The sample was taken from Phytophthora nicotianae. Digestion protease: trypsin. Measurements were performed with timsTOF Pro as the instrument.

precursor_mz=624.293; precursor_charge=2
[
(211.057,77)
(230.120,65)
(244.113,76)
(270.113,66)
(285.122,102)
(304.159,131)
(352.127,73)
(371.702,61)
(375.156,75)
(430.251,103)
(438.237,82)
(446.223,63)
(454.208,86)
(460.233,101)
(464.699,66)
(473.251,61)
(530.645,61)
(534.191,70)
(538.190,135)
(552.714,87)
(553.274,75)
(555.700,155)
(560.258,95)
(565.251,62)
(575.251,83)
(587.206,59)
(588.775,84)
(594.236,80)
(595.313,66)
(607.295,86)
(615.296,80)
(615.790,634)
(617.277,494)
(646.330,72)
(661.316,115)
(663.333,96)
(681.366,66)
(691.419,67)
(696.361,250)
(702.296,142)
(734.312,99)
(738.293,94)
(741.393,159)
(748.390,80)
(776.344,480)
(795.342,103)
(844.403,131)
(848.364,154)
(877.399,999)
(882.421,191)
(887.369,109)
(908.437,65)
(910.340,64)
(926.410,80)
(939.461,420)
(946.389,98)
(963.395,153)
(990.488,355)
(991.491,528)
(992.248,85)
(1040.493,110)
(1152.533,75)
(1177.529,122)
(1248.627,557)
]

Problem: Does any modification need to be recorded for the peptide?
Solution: Yes, it has deamidation on N6.

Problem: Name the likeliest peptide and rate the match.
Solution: AGELTN(+0.98)DEIER
Confidence: almost certain

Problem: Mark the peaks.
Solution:
- 877.40: y7
- 615.79: prec-NH3 2+
- 776.34: y6
- 990.49: y8
- 702.30: b7
- 304.16: y2
- 661.32: y5
- 560.26: y9 2+
- 588.78: y10 2+
- 926.41: b9-H2O
- 615.30: prec-H2O 2+

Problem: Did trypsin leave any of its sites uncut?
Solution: The peptide contains none.

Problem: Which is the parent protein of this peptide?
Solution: 40S ribosomal protein S18 (AM587_10004270, A0A0W8BZL3), residues 63 to 73; it is shared, with other genes numbering 1.

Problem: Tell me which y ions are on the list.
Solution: y2, y5, y6, y7, y8, y9 and y10.

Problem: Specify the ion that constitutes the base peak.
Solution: The signal at m/z 877.399 corresponds to y7, namely the last 7 residues (TNDEIER), charge 1+.